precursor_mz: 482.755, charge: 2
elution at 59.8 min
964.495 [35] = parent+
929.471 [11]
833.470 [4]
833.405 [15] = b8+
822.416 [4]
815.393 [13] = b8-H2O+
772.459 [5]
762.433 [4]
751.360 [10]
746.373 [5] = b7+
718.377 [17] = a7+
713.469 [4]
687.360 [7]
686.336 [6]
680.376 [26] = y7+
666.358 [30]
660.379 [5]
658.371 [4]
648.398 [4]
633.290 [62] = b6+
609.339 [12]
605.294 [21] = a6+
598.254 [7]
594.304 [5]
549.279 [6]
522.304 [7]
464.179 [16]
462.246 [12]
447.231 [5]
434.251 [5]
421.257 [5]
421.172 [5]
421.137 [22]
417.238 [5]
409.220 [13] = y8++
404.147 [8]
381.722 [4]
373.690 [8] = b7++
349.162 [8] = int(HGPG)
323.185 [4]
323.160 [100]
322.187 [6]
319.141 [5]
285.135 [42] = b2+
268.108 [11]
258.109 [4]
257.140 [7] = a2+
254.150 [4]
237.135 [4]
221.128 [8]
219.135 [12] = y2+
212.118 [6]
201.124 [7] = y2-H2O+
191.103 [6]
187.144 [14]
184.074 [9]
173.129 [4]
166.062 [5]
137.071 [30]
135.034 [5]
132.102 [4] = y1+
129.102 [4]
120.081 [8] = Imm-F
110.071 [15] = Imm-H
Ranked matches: {"FHGPGHISL": "99%"}
Matched intensity: 41% | Backbone bonds with an ion: 5 of 8 | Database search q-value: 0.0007 | Protein match: Rho GTPase-activating protein 7 (DLC1, Q96QB1)

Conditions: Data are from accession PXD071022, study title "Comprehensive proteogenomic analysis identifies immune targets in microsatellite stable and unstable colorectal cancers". Origin (species): Homo sapiens. Conditions of this sample: material: primary tumor tissue (colon); clinical group: colorectal adenocarcinoma; extract: HLA class I peptides (W6/32 immunoprecipitation). Digestion: none; peptides measured without protease treatment. Spectra were acquired on Orbitrap Ascend.